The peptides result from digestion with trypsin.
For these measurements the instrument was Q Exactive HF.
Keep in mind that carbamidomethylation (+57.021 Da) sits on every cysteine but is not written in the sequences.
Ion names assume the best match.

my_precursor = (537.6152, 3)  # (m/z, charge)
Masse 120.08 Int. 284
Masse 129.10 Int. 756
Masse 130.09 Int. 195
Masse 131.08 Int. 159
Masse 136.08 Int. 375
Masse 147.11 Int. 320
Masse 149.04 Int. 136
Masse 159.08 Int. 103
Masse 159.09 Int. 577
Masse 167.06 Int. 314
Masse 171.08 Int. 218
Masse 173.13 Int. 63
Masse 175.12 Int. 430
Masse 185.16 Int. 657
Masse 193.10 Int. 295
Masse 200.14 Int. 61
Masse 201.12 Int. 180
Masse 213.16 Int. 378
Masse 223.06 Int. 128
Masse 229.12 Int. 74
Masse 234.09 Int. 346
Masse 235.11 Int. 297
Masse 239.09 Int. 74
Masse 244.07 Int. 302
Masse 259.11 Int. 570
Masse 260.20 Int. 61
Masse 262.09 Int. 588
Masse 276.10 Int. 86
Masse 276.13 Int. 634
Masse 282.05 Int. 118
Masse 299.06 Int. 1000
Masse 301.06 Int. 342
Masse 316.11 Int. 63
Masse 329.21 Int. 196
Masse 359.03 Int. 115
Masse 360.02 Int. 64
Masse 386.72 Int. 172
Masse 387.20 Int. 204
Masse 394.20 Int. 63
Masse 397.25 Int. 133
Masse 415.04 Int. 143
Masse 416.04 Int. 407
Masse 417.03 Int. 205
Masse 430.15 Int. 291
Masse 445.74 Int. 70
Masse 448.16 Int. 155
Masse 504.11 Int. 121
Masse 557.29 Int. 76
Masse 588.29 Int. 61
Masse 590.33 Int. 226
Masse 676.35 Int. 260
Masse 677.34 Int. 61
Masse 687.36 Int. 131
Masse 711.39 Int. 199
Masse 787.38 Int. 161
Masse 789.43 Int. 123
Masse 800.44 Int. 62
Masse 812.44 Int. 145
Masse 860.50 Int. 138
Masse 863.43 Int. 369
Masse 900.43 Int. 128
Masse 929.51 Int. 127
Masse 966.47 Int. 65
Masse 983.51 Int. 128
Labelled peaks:
y1-H2O: 129.10
y1-NH3: 130.09
y1: 147.11
immonium W: 159.09
b2: 200.14
y2: 260.20
y3: 397.25
b5: 557.29
y5: 711.39
y6: 812.44
b9: 900.43
y8-NH3: 966.47
y8: 983.51
Shortlist: {"KAEDLAGNTWQHLK": 0.90}
Molecular formula: C71H111N21O22 | Matched intensity: 19% | Backbone bonds with an ion: 8 of 13 | Measured neutral mass: 1609.824 Da | Residues the ladder does not order: K1-A2, E3-L5, G7-N8, W10-Q11